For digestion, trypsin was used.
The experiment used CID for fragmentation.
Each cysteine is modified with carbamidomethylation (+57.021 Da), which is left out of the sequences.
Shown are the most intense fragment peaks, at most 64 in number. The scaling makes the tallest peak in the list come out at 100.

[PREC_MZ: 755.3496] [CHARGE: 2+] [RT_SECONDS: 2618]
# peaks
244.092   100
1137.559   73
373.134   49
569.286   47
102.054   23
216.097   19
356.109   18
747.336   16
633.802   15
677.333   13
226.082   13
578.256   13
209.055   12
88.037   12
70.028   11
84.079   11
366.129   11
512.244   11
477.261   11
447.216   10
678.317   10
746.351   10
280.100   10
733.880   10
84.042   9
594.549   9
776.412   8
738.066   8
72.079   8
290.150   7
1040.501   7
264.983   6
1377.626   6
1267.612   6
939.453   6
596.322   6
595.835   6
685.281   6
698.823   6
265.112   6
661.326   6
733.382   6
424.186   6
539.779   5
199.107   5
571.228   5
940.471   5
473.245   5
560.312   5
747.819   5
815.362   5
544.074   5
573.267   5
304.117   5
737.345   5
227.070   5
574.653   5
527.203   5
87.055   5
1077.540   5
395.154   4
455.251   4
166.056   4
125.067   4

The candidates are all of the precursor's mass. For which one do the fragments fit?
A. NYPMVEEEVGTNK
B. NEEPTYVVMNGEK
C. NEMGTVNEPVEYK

B
Ion types: b and y; matched: 0 for A, 11 for B and 3 for C.

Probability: 0.99
Peaks accounted for:
- 244.092: b2
- 1137.559: y10
- 373.134: b3
- 569.286: y10^2
- 102.054: imm E
- 216.097: a2
- 356.109: b3-NH3
- 633.802: y11^2
- 677.333: y6
- 226.082: b2-H2O
- 578.256: y5
- 84.079: imm K-NH3
- 512.244: y9-NH3^2
- 447.216: y4
- 746.351: precursor-H2O^2
- 72.079: imm V
- 1040.501: y9
- 1377.626: y12-H2O
- 939.453: y8
- 199.107: int. PT
- 571.228: b5
- 815.362: b7-H2O
- 227.070: b2-NH3
- 87.055: a1